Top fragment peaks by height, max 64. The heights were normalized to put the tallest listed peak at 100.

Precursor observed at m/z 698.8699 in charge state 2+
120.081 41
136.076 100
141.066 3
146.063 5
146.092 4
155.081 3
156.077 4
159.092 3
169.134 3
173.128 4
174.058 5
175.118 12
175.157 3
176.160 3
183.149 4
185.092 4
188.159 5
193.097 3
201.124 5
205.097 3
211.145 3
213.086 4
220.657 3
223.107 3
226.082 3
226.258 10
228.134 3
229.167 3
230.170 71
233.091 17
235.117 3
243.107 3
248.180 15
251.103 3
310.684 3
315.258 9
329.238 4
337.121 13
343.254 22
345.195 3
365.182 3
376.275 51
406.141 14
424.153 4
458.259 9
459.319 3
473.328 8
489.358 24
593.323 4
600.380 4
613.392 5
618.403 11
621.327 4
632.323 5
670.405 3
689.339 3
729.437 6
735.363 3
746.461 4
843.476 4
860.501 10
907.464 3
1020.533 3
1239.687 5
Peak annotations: 376.275: y1 +K[+229.1629], 489.358: y2 +I, 618.403: y3 +E, 746.461: y4 +Q, 860.501: y5 +N, 174.058: b1 +[+42.0106]-M, 337.121: b2 +Y, 424.153: b3 +S, 729.437: y4-NH3, 843.476: y5-NH3, 406.141: b3-H2O, 146.063: a1, 173.128: internal-SL-CO, 201.124: internal-SL, 223.107: internal-YS-CO, 228.134: internal-LN, 233.091: internal-YS-H2O, 243.107: internal-NQ, 251.103: internal-YS, 136.076: imm Y, 230.170: whole tag
Candidate: [+42.0106]-MYSLNQEIK[+229.1629] (99%)
Calculated monoisotopic mass: 1395.7271 Da | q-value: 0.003 | Protein: Dual specificity protein phosphatase 19 (DUSP19, Q8WTR2) | Position in protein: 1-9 | Taxon: Homo sapiens | Neutral mass: 1395.725 Da

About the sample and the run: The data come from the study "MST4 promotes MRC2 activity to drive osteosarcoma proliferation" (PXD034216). Source organism: Homo sapiens. Recorded for this sample: strain: SaOS-2; material: osteosarcoma cells; tmt mix: MST4 overexpression and empty vector control, three replicates each. Protease used: trypsin. Acquisition: HCD on Orbitrap Fusion.